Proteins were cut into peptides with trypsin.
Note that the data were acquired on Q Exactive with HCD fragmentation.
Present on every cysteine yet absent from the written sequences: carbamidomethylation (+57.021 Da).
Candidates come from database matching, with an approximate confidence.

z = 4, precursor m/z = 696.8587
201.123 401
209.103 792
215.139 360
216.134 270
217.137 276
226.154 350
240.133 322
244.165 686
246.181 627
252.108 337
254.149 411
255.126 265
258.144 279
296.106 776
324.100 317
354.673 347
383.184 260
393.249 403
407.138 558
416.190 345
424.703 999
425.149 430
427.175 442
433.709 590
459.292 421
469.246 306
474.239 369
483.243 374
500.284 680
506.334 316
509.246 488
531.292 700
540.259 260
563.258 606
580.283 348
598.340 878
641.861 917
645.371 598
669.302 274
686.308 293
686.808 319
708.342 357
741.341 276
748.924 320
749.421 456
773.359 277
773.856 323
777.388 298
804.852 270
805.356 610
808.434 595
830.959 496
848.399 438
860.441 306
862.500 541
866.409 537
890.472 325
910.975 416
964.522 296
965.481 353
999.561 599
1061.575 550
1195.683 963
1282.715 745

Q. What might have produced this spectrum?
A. KEGGHAQGTVCYTISPVHNLELFVK
Match confidence: firm

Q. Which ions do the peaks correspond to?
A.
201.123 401 internal TV
209.103 792 internal HA
215.139 360 internal TI
216.134 270 ?
217.137 276 ?
226.154 350 ?
240.133 322 b2-H2O
244.165 686 ?
246.181 627 y2
252.108 337 internal HN
254.149 411 ?
255.126 265 b5 2+
258.144 279 b2
296.106 776 internal CY-CO
324.100 317 internal CY
354.673 347 b7 2+
383.184 260 b8 2+
393.249 403 y3
407.138 558 internal CYT-H2O
416.190 345 ?
424.703 999 b9-H2O 2+
425.149 430 internal CYT
427.175 442 ?
433.709 590 b9 2+
459.292 421 ?
469.246 306 ?
474.239 369 b10-H2O 2+
483.243 374 b10 2+
500.284 680 y8 2+
506.334 316 y4
509.246 488 b5
531.292 700 ?
540.259 260 ?
563.258 606 b11 2+
580.283 348 b6
598.340 878 y10 2+
641.861 917 y11 2+
645.371 598 ?
669.302 274 ?
686.308 293 b13-H2O 2+
686.808 319 b13-H2O 2+ iso1
708.342 357 b7
741.341 276 ?
748.924 320 y13 2+
749.421 456 y13 2+ iso1
773.359 277 ?
773.856 323 ?
777.388 298 ?
804.852 270 ?
805.356 610 ?
808.434 595 ?
830.959 496 ?
848.399 438 b9-H2O
860.441 306 ?
862.500 541 y7
866.409 537 b9
890.472 325 ?
910.975 416 ?
964.522 296 ?
965.481 353 b10
999.561 599 y8
1061.575 550 ?
1195.683 963 y10
1282.715 745 y11

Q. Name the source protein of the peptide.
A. Conserved carboxylase region (Cthe_0701, A3DDA7, Acetivibrio thermocellus), residues 134 to 158.

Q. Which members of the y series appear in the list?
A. y2, y3, y4, y7, y8, y10, y11 and y13.